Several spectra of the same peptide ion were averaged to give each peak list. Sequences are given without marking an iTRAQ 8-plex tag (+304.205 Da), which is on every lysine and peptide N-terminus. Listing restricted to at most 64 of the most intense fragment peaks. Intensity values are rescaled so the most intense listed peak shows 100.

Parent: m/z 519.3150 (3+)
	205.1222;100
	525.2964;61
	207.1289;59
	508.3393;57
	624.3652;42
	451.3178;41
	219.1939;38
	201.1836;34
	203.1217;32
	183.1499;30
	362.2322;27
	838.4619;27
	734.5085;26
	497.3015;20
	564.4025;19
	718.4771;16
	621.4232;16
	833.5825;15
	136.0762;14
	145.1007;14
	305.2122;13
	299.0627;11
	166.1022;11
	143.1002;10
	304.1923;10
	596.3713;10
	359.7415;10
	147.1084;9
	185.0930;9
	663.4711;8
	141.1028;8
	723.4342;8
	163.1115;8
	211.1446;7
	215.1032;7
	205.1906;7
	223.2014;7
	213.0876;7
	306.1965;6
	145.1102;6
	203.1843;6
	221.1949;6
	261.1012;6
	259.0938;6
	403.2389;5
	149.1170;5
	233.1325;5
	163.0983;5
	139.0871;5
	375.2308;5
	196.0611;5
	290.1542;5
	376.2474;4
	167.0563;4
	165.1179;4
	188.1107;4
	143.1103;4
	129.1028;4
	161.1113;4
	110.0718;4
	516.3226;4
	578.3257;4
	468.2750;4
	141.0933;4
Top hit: GYVVDPLGK (confidence 99%)
Molecular formula: C58[13C]14H118N16[15N]2O19 | Explained intensity: 38% | Protein match: Dipeptide-binding protein (dppA, P23847) | Residues: 518-526 | Order not shown by the fragments: none
What each peak is: 451.3178 [y1] | 508.3393 [y2] | 621.4232 [y3] | 718.4771 [y4] | 359.7415 [y4^2+] | 516.3226 [y7^2+] | 362.2322 [b1] | 525.2964 [b2] | 624.3652 [b3] | 723.4342 [b4] | 838.4619 [b5] | 497.3015 [a2] | 596.3713 [a3] | 136.0762 [imm Y] | 305.2122 [tag ion]

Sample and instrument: Origin (species): Escherichia coli. MS/MS fragmentation: HCD.